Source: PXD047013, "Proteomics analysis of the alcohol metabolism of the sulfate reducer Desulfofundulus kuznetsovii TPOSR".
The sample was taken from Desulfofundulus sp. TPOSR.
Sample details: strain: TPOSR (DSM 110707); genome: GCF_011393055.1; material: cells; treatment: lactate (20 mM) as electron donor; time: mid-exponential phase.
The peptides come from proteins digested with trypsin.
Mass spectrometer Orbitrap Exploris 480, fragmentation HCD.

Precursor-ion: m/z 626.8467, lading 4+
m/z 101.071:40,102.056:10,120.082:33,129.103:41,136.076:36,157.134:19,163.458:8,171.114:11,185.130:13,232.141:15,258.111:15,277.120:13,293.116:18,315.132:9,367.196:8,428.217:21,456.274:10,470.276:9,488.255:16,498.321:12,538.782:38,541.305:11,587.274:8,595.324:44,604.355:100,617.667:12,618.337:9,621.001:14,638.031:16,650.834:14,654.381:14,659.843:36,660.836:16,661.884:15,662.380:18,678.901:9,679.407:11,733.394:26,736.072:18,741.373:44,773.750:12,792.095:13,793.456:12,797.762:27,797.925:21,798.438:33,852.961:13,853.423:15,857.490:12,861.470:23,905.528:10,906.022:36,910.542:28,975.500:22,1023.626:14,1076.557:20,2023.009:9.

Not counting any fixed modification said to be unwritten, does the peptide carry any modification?
No, none.

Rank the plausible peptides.
LGQELIKQIYELTNQEPFKGR (prob. 99%)

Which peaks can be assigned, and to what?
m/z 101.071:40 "Imm-Q",102.056:10 "Imm-E",120.082:33 "Imm-F",129.103:41 "n/a",136.076:36 "Imm-Y",157.134:19 "n/a",163.458:8 "n/a",171.114:11 "b2",185.130:13 "n/a",232.141:15 "y2",258.111:15 "int(QE)",277.120:13 "n/a",293.116:18 "int(YE)",315.132:9 "int(GQE)",367.196:8 "n/a",428.217:21 "b4",456.274:10 "n/a",470.276:9 "n/a",488.255:16 "y8++",498.321:12 "n/a",538.782:38 "y9++",541.305:11 "b5",587.274:8 "n/a",595.324:44 "y10++",604.355:100 "y5",617.667:12 "y15+++",618.337:9 "n/a",621.001:14 "n/a",638.031:16 "n/a",650.834:14 "y11-H2O++",654.381:14 "b6",659.843:36 "y11++",660.836:16 "n/a",661.884:15 "n/a",662.380:18 "n/a",678.901:9 "n/a",679.407:11 "n/a",733.394:26 "y6",736.072:18 "y18+++",741.373:44 "y12++",773.750:12 "n/a",792.095:13 "n/a",793.456:12 "n/a",797.762:27 "y20+++",797.925:21 "y13++",798.438:33 "n/a",852.961:13 "n/a",853.423:15 "y14-NH3++",857.490:12 "n/a",861.470:23 "y7",905.528:10 "n/a",906.022:36 "n/a",910.542:28 "b8",975.500:22 "y8",1023.626:14 "b9",1076.557:20 "y9",2023.009:9 "n/a".